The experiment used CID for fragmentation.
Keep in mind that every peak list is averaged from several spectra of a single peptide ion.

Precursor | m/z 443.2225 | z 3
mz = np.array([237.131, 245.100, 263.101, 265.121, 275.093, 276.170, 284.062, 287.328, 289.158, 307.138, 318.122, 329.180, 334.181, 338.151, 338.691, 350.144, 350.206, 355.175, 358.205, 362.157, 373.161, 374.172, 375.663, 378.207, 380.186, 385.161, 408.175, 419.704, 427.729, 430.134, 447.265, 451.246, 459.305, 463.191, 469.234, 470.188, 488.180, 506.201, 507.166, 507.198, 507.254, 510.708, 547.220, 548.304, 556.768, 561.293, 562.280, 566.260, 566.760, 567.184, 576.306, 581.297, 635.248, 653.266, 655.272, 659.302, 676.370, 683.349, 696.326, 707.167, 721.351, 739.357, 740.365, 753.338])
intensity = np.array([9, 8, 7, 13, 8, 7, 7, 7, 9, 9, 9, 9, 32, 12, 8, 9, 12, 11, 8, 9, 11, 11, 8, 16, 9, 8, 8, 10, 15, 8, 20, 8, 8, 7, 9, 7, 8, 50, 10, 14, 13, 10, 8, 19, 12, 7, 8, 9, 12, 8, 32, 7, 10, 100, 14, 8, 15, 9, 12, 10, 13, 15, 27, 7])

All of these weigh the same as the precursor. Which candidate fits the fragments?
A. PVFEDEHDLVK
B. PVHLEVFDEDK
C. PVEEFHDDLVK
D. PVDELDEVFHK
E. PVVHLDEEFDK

B, PVHLEVFDEDK.

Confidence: firm, 99%
Peaks accounted for:
* 506.201 = y4+
* 653.266 = y5+
* 566.260 = y9++
* 334.181 = b3+
* 447.265 = b4+
* 576.306 = b5+
* 469.234 = b8++
* 373.161 = y3-H2O+
* 329.180 = b6-H2O++
* 548.304 = a5+
* 380.186 = internal-HLE
* 507.166 = internal-FDED
* 507.198 = y4+ 13C
* 566.760 = y9++ 13C